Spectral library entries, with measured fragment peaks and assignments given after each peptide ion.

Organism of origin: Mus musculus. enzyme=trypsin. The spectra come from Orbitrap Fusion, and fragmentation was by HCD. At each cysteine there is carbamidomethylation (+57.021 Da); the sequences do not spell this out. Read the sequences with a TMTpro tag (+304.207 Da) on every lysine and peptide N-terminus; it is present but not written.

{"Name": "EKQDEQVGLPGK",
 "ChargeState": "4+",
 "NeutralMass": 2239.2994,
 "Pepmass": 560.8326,
 "ions": {"101.071": [10, "immonium Q"],"102.055": [9, "immonium E"],"110.072": 11,"120.081": 10,"159.092": 8,"173.499": 100,"175.120": 7,"230.171": 15,"231.714": 7,"233.181": 8,"271.170": 8,"303.202": [81, "y3++"],"305.216": [20, "intact tag"],"323.226": 11,"330.427": 7,"387.222": 7,"388.290": 11,"418.300": 26,"425.808": 8,"433.785": [30, "b2++"],"434.258": [11, "b1"],"440.284": 11,"451.321": [56, "y1"],"470.905": 7,"476.125": 7,"476.293": 10,"476.332": 8,"483.318": 23,"497.815": [26, "b3++"],"507.338": 8,"508.343": [61, "y2"],"511.280": 10,"517.369": 25,"554.819": 9,"555.328": [50, "b4++"],"564.407": 16,"575.802": 9,"605.396": [92, "y3"],"605.849": 11,"619.349": 9,"619.849": [41, "b5++"],"624.246": 6,"628.002": 10,"628.362": 10,"649.238": 8,"666.016": 20,"669.882": 19,"683.374": 10,"683.880": [91, "b6++"],"701.511": 7,"714.913": 7,"715.415": 8,"718.755": 8,"719.428": 8,"733.416": [17, "b7++"],"745.479": 9,"753.411": [11, "b8-NH3++"],"761.414": 16,"761.924": [96, "b8++"],"804.467": 11,"805.884": 9,"1292.574": 9,"1362.703": 10,"1679.234": 8}}
ID confidence: 0.99

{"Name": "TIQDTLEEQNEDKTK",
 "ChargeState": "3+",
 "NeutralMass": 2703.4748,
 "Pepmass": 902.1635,
 "ions": {"113.856": 6,"118.629": 6,"137.055": 6,"149.520": 12,"149.538": 16,"149.547": 35,"149.557": 47,"149.567": 67,"149.578": 32,"149.587": 17,"149.596": 15,"149.606": 8,"149.615": 7,"149.624": 9,"149.660": 8,"149.906": 7,"155.732": 7,"173.500": 20,"175.205": 7,"191.674": 8,"208.848": 10,"225.432": 9,"230.171": 53,"232.177": 9,"233.181": 25,"247.757": 9,"305.215": [35, "intact tag"],"373.490": 9,"383.493": 9,"388.289": 14,"406.264": [41, "b1"],"451.321": [42, "y1"],"492.838": [23, "y3++"],"519.349": [22, "b2"],"552.369": [22, "y2"],"555.342": 9,"647.407": [16, "b3"],"762.434": [56, "b4"],"779.199": 11,"781.875": 11,"863.483": [30, "b5"],"870.437": 26,"896.498": [20, "parent-NH3+++"],"972.032": [23, "y11++"],"976.567": [16, "b6"],"984.675": [17, "y3"],"1012.578": 10,"1099.702": [14, "y4"],"1105.607": [34, "b7"],"1120.609": 10,"1234.647": [12, "b8"],"1238.658": 15,"1263.669": 30,"1265.689": 14,"1267.184": 20,"1272.184": 24,"1272.682": 68,"1275.187": 100,"1362.713": [17, "b9"],"1372.972": 10,"1590.301": 14,"1590.504": 16,"1848.468": 13,"1849.397": 11}}
ID confidence: 0.99

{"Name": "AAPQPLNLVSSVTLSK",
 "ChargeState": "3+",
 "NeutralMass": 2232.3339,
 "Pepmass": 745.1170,
 "ions": {"120.081": 8,"141.103": 6,"169.098": 10,"173.495": 20,"173.504": 19,"183.150": 9,"190.054": 6,"211.145": 6,"213.088": 14,"226.120": 6,"230.172": 10,"296.126": 8,"298.142": 14,"305.217": [9, "intact tag"],"314.137": 11,"319.098": 7,"325.189": [38, "internal PLN"],"336.706": 10,"376.254": [7, "b1"],"385.233": 15,"390.135": 23,"390.305": 6,"418.302": 19,"438.274": [8, "internal PLNL"],"441.776": 10,"447.292": [23, "b2"],"450.321": 7,"451.324": [83, "y1"],"492.320": 7,"498.797": 13,"531.388": 11,"537.349": 7,"538.356": [37, "y2"],"554.838": 11,"555.340": 86,"564.409": 14,"565.367": 6,"621.431": 10,"631.415": 9,"644.408": [6, "a4"],"651.441": [14, "y3"],"660.431": 27,"671.401": 9,"672.405": [100, "b4"],"678.452": 35,"699.439": 5,"712.966": 7,"749.489": 12,"752.490": [27, "y4"],"759.499": 44,"794.442": 15,"872.583": 37,"874.576": 22,"878.538": 5,"882.544": [9, "b6"],"925.484": 5,"938.596": [7, "y6"],"979.479": 5,"996.587": [11, "b7"],"1025.625": [13, "y7"],"1046.623": 5,"1047.624": 6,"1109.670": [7, "b8"],"1142.535": 9}}
ID confidence: 0.99

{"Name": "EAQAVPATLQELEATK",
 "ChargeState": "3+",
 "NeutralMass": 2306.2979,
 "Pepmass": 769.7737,
 "ions": {"101.071": [2, "immonium Q"],"159.092": 7,"169.097": [6, "internal PA"],"173.497": 5,"215.139": [4, "internal TL"],"230.171": 4,"241.083": 2,"242.150": [4, "internal LQ"],"243.134": [2, "internal EL"],"252.135": [17, "internal PAT-H2O"],"258.109": [6, "internal QE"],"270.145": [13, "internal PAT"],"305.215": [4, "intact tag"],"317.181": 5,"337.224": 2,"343.199": [2, "internal TLQ"],"352.700": 7,"354.167": 2,"355.235": 2,"365.219": 4,"371.193": [4, "internal LQE"],"383.230": [3, "internal PATL"],"388.290": 2,"400.257": 3,"402.234": 5,"434.259": [5, "b1"],"451.322": [30, "y1"],"493.278": 2,"505.296": [6, "b2"],"511.289": [10, "internal PATLQ"],"522.360": 3,"552.370": [26, "y2"],"584.340": 3,"605.395": [3, "y3-H2O"],"622.320": 3,"623.314": 2,"623.407": [24, "y3"],"633.354": [18, "b3"],"640.331": [9, "internal PATLQE"],"646.410": 2,"676.396": [4, "a4"],"703.392": 2,"704.391": [47, "b4"],"721.896": 5,"734.439": [5, "y4-H2O"],"738.343": 3,"752.449": [16, "y4"],"762.470": 2,"775.465": [8, "a5"],"802.458": 4,"803.460": [100, "b5"],"839.391": 2,"853.459": 3,"865.533": [9, "y5"],"971.548": [6, "b7"],"976.565": [2, "y6-H2O"],"994.576": [5, "y6"],"1053.484": 2,"1054.588": [4, "b8-H2O"],"1072.596": [4, "b8"],"1105.609": [2, "y7-NH3"],"1122.636": [3, "y7"],"1136.522": 2,"1185.684": [3, "b9"]}}
ID confidence: 0.99

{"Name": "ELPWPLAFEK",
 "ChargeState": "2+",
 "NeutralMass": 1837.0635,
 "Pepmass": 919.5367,
 "ions": {"110.072": 12,"120.081": [42, "immonium F"],"136.076": 18,"169.097": 14,"173.493": 18,"173.502": 75,"185.129": 12,"226.120": 13,"230.171": 28,"233.181": 15,"246.128": 31,"258.109": 15,"274.124": 12,"279.135": 100,"284.124": 13,"284.141": 18,"305.216": [42, "intact tag"],"388.290": 26,"388.712": 21,"406.265": [13, "a1"],"418.202": 20,"418.301": 18,"434.258": [86, "b1"],"451.321": [70, "y1"],"453.721": 43,"477.360": 12,"477.396": 15,"489.240": 20,"489.338": 16,"519.348": [21, "a2"],"547.344": [67, "b2"],"562.317": 12,"565.364": 15,"578.312": 13,"590.350": 12,"656.812": 16,"663.330": 49,"714.876": 26,"715.378": 31,"727.435": [31, "y3"],"738.343": 34,"748.420": 19,"776.415": 49,"789.449": 14,"791.915": 22,"798.470": [20, "y4"],"802.483": [22, "a4"],"827.451": 13,"827.950": 20,"830.475": [42, "b4"],"841.439": 17,"841.949": 43,"908.452": 13,"936.443": 29,"977.471": 16,"1002.583": 16,"1008.609": [77, "y6"],"1040.607": [13, "b6"],"1106.526": 16,"1165.548": 19,"1177.637": 12,"1194.683": [13, "y7"],"1291.744": [41, "y8"],"1678.931": 13}}
ID confidence: 0.99